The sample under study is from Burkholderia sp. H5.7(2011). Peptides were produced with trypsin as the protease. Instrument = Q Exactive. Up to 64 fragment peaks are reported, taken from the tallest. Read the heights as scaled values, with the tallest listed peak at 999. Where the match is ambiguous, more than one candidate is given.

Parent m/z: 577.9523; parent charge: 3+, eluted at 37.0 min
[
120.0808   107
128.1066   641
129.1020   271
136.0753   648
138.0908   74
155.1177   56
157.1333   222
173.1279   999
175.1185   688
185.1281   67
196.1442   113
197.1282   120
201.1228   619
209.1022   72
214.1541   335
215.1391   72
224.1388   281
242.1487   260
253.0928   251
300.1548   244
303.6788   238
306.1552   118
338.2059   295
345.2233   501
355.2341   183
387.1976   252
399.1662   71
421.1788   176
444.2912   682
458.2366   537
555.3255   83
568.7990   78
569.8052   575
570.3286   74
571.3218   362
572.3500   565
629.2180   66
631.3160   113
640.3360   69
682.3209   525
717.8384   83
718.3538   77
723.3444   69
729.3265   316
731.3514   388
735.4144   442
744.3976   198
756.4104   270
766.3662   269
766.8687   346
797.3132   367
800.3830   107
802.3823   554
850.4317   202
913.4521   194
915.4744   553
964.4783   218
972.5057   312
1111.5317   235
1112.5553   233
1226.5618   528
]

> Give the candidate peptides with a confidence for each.
VTPAHDFNDYQVGLR - 0.99

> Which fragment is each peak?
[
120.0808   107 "immonium F"
128.1066   641 "none"
129.1020   271 "none"
136.0753   648 "immonium Y"
138.0908   74 "none"
155.1177   56 "none"
157.1333   222 "none"
173.1279   999 "a2"
175.1185   688 "y1"
185.1281   67 "none"
196.1442   113 "none"
197.1282   120 "none"
201.1228   619 "b2"
209.1022   72 "int. AH"
214.1541   335 "none"
215.1391   72 "none"
224.1388   281 "none"
242.1487   260 "none"
253.0928   251 "int. HD"
300.1548   244 "none"
303.6788   238 "none"
306.1552   118 "int. PAH"
338.2059   295 "none"
345.2233   501 "y3"
355.2341   183 "none"
387.1976   252 "none"
399.1662   71 "none"
421.1788   176 "int. PAHD"
444.2912   682 "y4"
458.2366   537 "none"
555.3255   83 "y5-17"
568.7990   78 "none"
569.8052   575 "none"
570.3286   74 "none"
571.3218   362 "none"
572.3500   565 "y5"
629.2180   66 "none"
631.3160   113 "none"
640.3360   69 "none"
682.3209   525 "y11^2"
717.8384   83 "y12^2"
718.3538   77 "none"
723.3444   69 "none"
729.3265   316 "none"
731.3514   388 "none"
735.4144   442 "y6"
744.3976   198 "none"
756.4104   270 "none"
766.3662   269 "y13^2"
766.8687   346 "y13^2 iso1"
797.3132   367 "none"
800.3830   107 "none"
802.3823   554 "none"
850.4317   202 "y7"
913.4521   194 "none"
915.4744   553 "none"
964.4783   218 "y8"
972.5057   312 "none"
1111.5317   235 "none"
1112.5553   233 "none"
1226.5618   528 "none"
]
Probable co-eluting peptide: QLIAC(+57.02)LAPDR (2+, m/z 578.81): 242.1487 -> b2, 355.2341 -> b3, 387.1976 -> y3, 458.2366 -> y4, 571.3218 -> y5, 731.3514 -> y6, 802.3823 -> y7, 915.4744 -> y8